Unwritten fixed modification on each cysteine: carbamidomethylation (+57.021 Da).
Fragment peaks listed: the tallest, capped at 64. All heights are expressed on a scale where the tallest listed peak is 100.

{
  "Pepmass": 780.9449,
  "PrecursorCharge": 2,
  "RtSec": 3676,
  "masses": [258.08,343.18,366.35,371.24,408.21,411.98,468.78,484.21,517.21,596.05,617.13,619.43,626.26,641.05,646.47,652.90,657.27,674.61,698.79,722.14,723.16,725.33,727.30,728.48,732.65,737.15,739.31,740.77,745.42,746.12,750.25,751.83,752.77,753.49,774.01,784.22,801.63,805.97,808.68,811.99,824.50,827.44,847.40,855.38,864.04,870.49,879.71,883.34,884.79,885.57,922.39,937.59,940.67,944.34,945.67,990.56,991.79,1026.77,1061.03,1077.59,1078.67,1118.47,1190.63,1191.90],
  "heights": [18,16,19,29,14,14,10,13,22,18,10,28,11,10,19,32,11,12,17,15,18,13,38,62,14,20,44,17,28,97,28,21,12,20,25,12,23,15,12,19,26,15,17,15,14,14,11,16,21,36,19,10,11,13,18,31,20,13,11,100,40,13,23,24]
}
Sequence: SGLLISSEKEGLSLK, probability 0.99
Precursor mass error: -1.1 ppm; Bond coverage: 6 of 14; Taxon: Gallus gallus; Neutral mass: 1559.875 Da; Order not shown by the fragments: S1-L3, S7-K9, G11-K15
Annotated peaks: b3 (258.08), a4 (343.18), b4 (371.24), b5 (484.21), y5 (517.21), y11 2+ (596.05), y6 (646.47), y14-H2O 2+ (728.48), y9 (990.56), y10 (1077.59), y10 M+1 (1078.67), y11 (1190.63)

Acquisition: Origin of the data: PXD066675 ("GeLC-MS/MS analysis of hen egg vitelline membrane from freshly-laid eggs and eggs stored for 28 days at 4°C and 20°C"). The biological material was derived from Gallus gallus. Conditions of this sample: strain: Lohmann Tradition laying hens; material: egg vitelline membrane; time: 28 days storage; treatment: storage at 20 °C. The proteins underwent trypsin digestion. The instrument in this experiment was LTQ Orbitrap Velos. Fragment masses are of low resolution, good to about 0.5 m/z.